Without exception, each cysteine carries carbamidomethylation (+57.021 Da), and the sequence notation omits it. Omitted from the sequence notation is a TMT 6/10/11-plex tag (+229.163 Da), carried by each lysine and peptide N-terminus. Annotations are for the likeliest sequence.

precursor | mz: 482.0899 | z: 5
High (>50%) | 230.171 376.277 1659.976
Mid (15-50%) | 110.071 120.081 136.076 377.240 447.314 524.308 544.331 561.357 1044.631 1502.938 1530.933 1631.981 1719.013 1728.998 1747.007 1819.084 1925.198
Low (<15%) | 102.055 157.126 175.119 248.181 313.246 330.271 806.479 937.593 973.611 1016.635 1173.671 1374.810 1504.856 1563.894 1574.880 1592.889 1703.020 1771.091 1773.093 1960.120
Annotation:
102.06  imm E
120.08  imm F
136.08  imm Y
230.17  whole tag
376.28  y1
377.24  b1
447.31  y2
524.31  b2
544.33  y3-NH3
561.36  y3
973.61  int KEKE
1016.64  a4
1044.63  b4
1173.67  b5
1502.94  a6
1530.93  b6
1631.98  a7
1659.98  b7
1703.02  y9-NH3
1719.01  a8
1729.00  b8-H2O
1747.01  b8
1960.12  b10
Ranking:
1. FFYKEKESVNAK - 99%
Calculated monoisotopic mass: 2405.4130 Da
Precursor mass error: +0.0 ppm
Share of listed intensity explained: 81%
Cleavages seen: 10 of 11
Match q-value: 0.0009
Protein's organism: Homo sapiens
Neutral mass: 2405.413 Da
Order not fixed by the main ion series: Y3-K4

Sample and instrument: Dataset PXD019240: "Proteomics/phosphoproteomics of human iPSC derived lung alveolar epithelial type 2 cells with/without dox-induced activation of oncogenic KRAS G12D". The sample analysed here came from Homo sapiens. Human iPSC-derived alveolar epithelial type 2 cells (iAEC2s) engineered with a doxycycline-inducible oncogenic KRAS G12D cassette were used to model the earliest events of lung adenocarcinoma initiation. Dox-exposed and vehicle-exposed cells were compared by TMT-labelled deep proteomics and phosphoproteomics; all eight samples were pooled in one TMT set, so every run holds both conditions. Experimental condition: strain: iPSC line with NKX2-1 GFP and SFTPC tdTomato reporters; material: iPSC-derived alveolar epithelial type 2 cells; genotype: doxycycline-inducible KRAS G12D in AAVS1; extract: whole proteome; tmt mix: doxycycline vs vehicle. Proteolysis: trypsin. The instrument used was Q Exactive HF-X. Charge deconvolution was applied to those fragments whose charge was readable.